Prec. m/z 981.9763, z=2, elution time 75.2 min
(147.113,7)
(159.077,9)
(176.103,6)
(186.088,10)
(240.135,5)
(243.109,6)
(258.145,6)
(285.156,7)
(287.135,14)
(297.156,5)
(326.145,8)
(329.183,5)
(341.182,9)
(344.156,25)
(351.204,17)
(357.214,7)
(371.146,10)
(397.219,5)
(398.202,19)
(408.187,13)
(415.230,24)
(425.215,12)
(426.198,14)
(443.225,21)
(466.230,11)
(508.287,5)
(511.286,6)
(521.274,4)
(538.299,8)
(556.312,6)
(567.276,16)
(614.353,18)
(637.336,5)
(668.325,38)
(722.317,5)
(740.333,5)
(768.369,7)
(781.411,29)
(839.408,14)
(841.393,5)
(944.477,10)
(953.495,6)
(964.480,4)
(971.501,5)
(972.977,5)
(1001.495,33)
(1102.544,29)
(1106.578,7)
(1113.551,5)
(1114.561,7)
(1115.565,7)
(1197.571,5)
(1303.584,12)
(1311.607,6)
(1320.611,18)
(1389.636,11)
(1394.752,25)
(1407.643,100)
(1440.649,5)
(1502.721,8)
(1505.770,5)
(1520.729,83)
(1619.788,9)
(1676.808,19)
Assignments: 147.113 (y1 +K) | 351.204 (y3 +GF) | 466.230 (y4 +D) | 567.276 (y5 +T) | 668.325 (y6 +T) | 781.411 (y7 +L) | 944.477 (y8 +Y) | 1001.495 (y9 +G) | 1102.544 (y10 +T) | 1320.611 (y11 +W[Dioxidation]) | 1407.643 (y12 +S) | 1520.729 (y13 +I) | 1619.788 (y14 +V) | 1676.808 (y15 +G) | 159.077 (b2 +TG) | 287.135 (b3 +Q) | 344.156 (b4 +G) | 443.225 (b5 +V) | 556.312 (b6 +I) | 1303.584 (y11-NH3) | 1389.636 (y12-H2O) | 1502.721 (y13-H2O) | 326.145 (b4-H2O) | 425.215 (b5-H2O) | 426.198 (b5-NH3) | 538.299 (b6-H2O) | 415.230 (a5) | 972.977 (precursor-H2O++) | 186.088 (int. GQ) | 243.109 (int. GQG) | 285.156 (int. QGV) | 357.214 (int. GVIS)
Putative peptide: TGQGVISW[Dioxidation]TGYLTTDGFK
Est. probability: 90%
Molecular formula: C88H131N21O30 | Theoretical neutral mass: 1961.9371 Da | Intensity explained: 72% | Backbone bonds with an ion: 15 of 17 | Protein match: Outer membrane protein (PBR_0330, D8DXY1) | Location: 212-229 | Taxon: Segatella baroniae

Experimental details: Taxon: Segatella baroniae B14. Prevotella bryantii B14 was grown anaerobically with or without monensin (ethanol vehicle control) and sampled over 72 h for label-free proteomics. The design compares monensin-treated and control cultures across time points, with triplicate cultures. Sample conditions: strain: B14; material: cells; medium: M2-B. Proteins were cut into peptides with trypsin. Acquisition details: instrument Q Exactive HF, fragmentation HCD.